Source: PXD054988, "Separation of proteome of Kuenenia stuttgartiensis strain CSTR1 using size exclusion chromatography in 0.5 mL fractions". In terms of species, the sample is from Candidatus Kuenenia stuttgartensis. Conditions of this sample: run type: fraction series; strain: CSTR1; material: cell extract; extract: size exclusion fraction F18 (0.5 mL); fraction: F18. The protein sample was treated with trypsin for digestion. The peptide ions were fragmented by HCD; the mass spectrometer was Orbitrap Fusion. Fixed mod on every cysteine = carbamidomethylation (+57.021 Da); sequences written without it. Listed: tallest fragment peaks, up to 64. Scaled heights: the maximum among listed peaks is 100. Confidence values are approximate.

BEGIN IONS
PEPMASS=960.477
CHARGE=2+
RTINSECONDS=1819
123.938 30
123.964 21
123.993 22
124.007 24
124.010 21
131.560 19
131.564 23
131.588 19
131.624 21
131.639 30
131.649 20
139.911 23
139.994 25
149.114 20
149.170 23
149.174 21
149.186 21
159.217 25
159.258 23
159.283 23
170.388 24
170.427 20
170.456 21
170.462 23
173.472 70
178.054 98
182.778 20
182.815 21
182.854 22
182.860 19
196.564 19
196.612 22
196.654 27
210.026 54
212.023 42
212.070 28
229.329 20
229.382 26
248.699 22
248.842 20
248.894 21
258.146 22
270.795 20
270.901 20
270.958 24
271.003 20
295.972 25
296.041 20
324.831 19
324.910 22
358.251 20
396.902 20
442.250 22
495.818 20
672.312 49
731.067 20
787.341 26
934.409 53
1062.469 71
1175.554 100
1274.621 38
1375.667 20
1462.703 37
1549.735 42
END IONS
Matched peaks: b3 = 258.146; y5 = 672.312; y6 = 787.341; y7 = 934.409; y8 = 1062.469; y9 = 1175.554; y10 = 1274.621; y11 = 1375.667; y12 = 1462.703; y13 = 1549.735
Sequence: GISISSTVLQFDYGNYR
Assignment confidence: high
Formula: C86H130N22O28 | Monoisotopic mass: 1918.9425 Da | Bond coverage: 10 of 16 | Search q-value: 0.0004 | From protein: Peptide chain release factor 3 (pfrC, Q1Q7N1) | Position in protein: 82-98 | Residues the ladder does not order: G1-S3, Y13-R17